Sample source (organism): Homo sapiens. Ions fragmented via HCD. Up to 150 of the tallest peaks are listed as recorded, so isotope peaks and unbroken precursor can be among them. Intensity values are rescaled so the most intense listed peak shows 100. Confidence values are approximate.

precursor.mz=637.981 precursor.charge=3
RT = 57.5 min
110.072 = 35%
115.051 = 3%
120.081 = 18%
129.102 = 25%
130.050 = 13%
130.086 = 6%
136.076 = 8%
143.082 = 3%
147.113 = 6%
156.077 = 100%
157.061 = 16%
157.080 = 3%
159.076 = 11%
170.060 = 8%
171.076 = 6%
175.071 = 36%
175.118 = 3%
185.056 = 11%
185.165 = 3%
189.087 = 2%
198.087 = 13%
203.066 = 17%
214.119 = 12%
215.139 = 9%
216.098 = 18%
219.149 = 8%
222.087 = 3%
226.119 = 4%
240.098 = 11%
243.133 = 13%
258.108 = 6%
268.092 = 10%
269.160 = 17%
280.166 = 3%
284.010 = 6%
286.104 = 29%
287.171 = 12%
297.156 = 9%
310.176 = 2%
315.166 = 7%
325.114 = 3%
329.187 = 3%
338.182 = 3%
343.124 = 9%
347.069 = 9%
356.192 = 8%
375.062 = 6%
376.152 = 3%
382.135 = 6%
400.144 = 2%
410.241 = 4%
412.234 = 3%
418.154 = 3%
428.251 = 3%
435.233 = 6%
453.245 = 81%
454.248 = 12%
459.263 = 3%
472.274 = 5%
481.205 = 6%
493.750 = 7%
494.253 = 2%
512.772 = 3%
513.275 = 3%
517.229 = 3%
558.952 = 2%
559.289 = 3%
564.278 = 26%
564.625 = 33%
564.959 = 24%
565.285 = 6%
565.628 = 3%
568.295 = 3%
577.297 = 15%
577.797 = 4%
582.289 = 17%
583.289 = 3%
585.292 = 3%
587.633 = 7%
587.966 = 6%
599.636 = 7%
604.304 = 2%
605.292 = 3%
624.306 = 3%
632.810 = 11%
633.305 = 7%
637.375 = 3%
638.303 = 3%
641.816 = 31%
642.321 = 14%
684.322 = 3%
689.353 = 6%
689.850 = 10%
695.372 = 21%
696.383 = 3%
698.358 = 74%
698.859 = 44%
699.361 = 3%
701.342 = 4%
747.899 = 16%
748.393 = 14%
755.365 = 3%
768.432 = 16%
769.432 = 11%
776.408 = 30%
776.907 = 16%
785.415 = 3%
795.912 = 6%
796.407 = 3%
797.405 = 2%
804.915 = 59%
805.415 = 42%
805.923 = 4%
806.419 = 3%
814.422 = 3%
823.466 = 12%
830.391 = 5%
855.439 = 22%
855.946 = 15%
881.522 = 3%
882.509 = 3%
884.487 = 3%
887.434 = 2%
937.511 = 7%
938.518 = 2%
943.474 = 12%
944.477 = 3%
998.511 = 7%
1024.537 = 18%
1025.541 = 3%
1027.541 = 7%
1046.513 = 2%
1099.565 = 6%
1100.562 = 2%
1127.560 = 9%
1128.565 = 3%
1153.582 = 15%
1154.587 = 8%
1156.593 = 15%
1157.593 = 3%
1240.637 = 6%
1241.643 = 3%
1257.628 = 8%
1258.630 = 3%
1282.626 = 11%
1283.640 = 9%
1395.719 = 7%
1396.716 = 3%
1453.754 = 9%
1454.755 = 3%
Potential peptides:
* DSTGGVLEESNKIEPSLH, 0.99
Formula: C80H130N22O32
Calculated mass: 1910.9222 Da
Bonds covered: 17 of 17
Taxon: Homo sapiens
Neutral mass: 1910.921 Da
Order not fixed by the main ion series: none
Assigned peaks:
y1	156.077
y2	269.160
y3	356.192
y4	453.245
y5	582.289
y6	695.372
y7	823.466
y7 2+	412.234
y8	937.511
y9	1024.537
y9 2+	512.772
y10	1153.582
y10 2+	577.297
y11	1282.626
y11 2+	641.816
y12	1395.719
y12 2+	698.358
y13 2+	747.899
y14 2+	776.408
y15 2+	804.915
y16 2+	855.439
y17 3+	599.636
b2	203.066
b5	418.154
b6	517.229
y3-H2O	338.182
y4-H2O	435.233
y5-H2O	564.278
y10-H2O 2+	568.295
y11-H2O 2+	632.810
y12-H2O 2+	689.353
y12-NH3 2+	689.850
y15-H2O 2+	795.912
b2-H2O	185.056
b3-H2O	286.104
b4-H2O	343.124
b5-H2O	400.144
a2	175.071
int(GG)	115.051
int(TG)	159.076
int(ST-H2O)	171.076
int(ST)	189.087
int(TGG-H2O)	198.087
int(GGV)	214.119
int(LE-CO)	215.139
int(TGG)	216.098
int(LE)	243.133
int(TGGV)	315.166
immonium H	110.072
y1 M+1	157.080
y4 M+1	454.248
y9 2+ M+1	513.275
y5-H2O M+1	565.285
y10 2+ M+1	577.797
y5 M+1	583.289
y11-H2O 2+ M+1	633.305
y11 2+ M+1	642.321
y12 2+ M+1	698.859
y12 2+ M+2	699.361
y14 2+ M+1	776.907
y15-H2O 2+ M+1	796.407
y15 2+ M+1	805.415
y15 2+ M+2	805.923
y15 2+ M+3	806.419
y16 2+ M+1	855.946
y8 M+1	938.518
y9 M+1	1025.541
y10 M+1	1154.587
y11 M+1	1283.640
y12 M+1	1396.716